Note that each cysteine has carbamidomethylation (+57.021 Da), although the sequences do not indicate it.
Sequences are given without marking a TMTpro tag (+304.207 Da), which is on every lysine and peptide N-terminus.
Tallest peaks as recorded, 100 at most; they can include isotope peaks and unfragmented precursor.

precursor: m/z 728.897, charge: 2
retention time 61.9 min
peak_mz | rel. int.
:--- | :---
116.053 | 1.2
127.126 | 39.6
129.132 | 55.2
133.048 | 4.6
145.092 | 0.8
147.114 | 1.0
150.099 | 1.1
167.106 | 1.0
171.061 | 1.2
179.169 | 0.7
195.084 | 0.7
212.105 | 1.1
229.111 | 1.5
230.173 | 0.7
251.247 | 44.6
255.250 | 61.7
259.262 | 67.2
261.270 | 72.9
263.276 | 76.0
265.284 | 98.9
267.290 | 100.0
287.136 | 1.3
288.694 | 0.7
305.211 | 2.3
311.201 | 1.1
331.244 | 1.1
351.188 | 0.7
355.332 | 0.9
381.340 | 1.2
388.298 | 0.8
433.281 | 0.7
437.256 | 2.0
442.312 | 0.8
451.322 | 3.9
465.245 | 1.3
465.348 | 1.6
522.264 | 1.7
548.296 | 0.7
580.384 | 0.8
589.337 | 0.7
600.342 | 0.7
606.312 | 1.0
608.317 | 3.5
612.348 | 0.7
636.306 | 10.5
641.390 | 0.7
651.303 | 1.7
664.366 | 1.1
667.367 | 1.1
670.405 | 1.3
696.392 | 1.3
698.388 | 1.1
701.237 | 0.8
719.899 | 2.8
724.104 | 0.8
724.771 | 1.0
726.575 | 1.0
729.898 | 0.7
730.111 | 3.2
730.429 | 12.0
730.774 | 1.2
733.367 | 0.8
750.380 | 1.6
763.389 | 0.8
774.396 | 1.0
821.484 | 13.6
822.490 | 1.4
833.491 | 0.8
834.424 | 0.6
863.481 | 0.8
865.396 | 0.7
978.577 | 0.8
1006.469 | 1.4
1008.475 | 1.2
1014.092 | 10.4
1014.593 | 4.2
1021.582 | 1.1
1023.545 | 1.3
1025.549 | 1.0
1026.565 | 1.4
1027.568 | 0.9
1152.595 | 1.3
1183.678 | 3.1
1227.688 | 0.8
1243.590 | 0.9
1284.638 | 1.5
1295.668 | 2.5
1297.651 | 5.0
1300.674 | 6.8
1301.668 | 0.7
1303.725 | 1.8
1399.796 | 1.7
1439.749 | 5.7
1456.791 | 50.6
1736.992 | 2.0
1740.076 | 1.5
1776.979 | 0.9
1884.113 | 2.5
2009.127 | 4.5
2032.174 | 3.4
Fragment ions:
y1 451.322
y4 821.484
b1 465.245
b2 522.264
b3 636.306
b4 733.367
b6 1006.469
a3 608.317
precursor-18(2+) 719.899
precursor 1456.791
whole tag 305.211
reporter 127.126
reporter 129.132
y4 iso1 822.490
Call: CGNPCIK - 90%
PTMs: only the fixed ones
Chemical formula: C49[13C]14H107N13[15N]4O17S2
Backbone bonds with an ion: 5 of 6
Precursor neutral mass: 1455.779 Da
Order taken from the database: C5-I6

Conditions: This one is from Cricetulus griseus. Experimental condition: run type: fraction series; strain: CHO-K1 GS; material: cells; extract: tryptic peptides, high pH reversed-phase fraction; fraction: fraction 3. Proteolysis: trypsin. Which instrument? timsTOF Pro.